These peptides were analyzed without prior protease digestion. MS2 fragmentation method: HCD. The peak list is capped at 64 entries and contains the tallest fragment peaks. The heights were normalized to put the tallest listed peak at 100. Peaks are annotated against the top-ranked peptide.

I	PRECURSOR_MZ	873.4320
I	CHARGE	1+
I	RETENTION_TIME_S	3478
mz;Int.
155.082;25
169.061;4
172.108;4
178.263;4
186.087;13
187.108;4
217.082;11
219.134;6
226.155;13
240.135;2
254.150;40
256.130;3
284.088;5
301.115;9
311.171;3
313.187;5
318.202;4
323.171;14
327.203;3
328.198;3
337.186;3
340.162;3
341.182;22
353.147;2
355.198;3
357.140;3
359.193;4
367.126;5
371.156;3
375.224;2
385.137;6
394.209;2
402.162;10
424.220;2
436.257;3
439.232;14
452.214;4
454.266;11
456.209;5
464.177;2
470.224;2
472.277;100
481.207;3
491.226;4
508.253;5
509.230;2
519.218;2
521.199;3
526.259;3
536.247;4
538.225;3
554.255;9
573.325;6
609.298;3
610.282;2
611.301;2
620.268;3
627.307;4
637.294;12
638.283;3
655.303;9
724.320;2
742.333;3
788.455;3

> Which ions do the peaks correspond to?
155.082 -> internal-PG, 186.087 -> b(2), 187.108 -> internal-VS, 217.082 -> internal-DT, 219.134 -> y(2), 254.150 -> internal-PGV, 256.130 -> internal-TPG, 301.115 -> b(3), 318.202 -> y(3), 341.182 -> internal-PGVS, 355.198 -> internal-TPGV, 371.156 -> internal-DTPG, 375.224 -> y(4), 385.137 -> b(4)-NH3, 402.162 -> b(4), 454.266 -> y(5)-H2O, 472.277 -> y(5), 481.207 -> b(5)-H2O, 538.225 -> b(6)-H2O, 573.325 -> y(6), 627.307 -> a(7), 637.294 -> b(7)-H2O, 638.283 -> b(7)-NH3, 655.303 -> b(7), 724.320 -> b(8)-H2O, 742.333 -> b(8)

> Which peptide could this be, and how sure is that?
* GQDTPGVSL [99%]

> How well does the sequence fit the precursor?
The m/z calculates to 873.4312, so the error is +0.9 ppm.